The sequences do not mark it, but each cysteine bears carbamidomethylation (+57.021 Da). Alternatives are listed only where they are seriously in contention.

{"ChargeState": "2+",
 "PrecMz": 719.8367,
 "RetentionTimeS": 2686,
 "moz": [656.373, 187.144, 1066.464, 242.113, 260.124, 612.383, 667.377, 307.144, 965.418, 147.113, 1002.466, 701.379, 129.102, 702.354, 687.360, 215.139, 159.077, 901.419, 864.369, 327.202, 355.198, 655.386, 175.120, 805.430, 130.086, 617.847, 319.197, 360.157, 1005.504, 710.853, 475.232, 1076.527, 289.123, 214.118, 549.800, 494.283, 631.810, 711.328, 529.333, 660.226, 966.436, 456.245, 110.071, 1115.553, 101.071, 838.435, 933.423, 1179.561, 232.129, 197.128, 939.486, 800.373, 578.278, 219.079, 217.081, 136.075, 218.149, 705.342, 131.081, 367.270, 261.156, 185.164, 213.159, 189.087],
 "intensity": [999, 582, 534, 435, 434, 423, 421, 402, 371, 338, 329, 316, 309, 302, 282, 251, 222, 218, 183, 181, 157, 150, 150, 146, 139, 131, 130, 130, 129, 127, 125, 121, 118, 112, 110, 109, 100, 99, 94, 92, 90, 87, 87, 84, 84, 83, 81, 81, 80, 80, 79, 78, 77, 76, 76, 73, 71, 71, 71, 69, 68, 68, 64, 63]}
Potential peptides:
1. TGTLTTNQM[+15.9949]S[-18.0106]VCK, probability 90%
Modified residues: oxidation on M9 and dehydration on S10
Elemental formula: C57H99N17O22S2
Calculated monoisotopic mass: 1437.6592 Da
Error: -0.2 ppm
Bond coverage: 8 of 12
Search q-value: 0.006
Precursor neutral mass: 1437.659 Da
Fragment ions: 101.071: imm Q; 129.102: y1-H2O; 130.086: y1-NH3; 131.081: a2; 147.113: y1; 159.077: b2; 232.129: a3; 242.113: b3-H2O; 260.124: b3; 307.144: y2; 355.198: b4-H2O; 456.245: b5-H2O; 475.232: y4; 711.328: precursor-NH3++; 800.373: b8-NH3; 864.369: y7; 901.419: y8-CH4SO; 965.418: y8; 1002.466: y9-CH4SO; 1066.464: y9; 1115.553: y10-CH4SO

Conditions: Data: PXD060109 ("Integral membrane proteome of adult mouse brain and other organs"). Biological source: Mus musculus. Recorded for this sample: genotype: wild type; material: skeletal muscle; extract: integral membrane fraction (carbonate-extracted); time: adult. Protein cleavage by trypsin.